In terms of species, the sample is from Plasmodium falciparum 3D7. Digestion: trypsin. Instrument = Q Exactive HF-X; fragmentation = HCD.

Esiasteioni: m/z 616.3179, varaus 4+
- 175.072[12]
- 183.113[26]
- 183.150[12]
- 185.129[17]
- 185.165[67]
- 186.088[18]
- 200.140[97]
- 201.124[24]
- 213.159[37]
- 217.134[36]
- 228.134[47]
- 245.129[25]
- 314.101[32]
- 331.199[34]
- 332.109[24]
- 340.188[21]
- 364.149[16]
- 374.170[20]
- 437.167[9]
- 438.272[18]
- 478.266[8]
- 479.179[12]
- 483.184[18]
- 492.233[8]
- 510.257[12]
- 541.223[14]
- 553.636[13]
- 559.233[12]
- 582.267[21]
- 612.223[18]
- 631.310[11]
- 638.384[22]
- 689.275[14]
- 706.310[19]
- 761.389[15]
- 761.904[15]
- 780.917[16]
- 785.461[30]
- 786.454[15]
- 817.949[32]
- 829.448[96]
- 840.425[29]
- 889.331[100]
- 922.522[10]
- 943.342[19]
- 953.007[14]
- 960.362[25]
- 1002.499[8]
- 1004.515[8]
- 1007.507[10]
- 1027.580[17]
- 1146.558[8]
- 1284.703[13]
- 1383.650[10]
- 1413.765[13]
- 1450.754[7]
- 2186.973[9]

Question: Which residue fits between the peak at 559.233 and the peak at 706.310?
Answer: Subtraction gives 147.077, which matches the residue mass of phenylalanine (F) (147.068).

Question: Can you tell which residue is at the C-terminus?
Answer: Lysine, K.

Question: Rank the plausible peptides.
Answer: NLDSEFVPFEEKEIFSLYKK
Confidence: 99%

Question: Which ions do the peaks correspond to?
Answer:
m/z 200.140: a2
m/z 228.134: b2
m/z 314.101: internal DSE-H2O
m/z 332.109: internal DSE
m/z 364.149: internal SEF
m/z 374.170: internal PFE
m/z 438.272: y3
m/z 479.179: internal DSEF
m/z 541.223: b5-H2O
m/z 559.233: b5
m/z 631.310: internal PFEEK
m/z 638.384: y5
m/z 689.275: b6-NH3
m/z 706.310: b6
m/z 780.917: y12++
m/z 785.461: y6
m/z 829.448: y13++
m/z 1027.580: y8
m/z 1284.703: y10
m/z 1413.765: y11

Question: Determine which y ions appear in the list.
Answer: y3, y5, y6, y8, y10, y11, y12 and y13.

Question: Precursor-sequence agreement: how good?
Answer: We calculate m/z 616.3177, so the error is +0.3 ppm.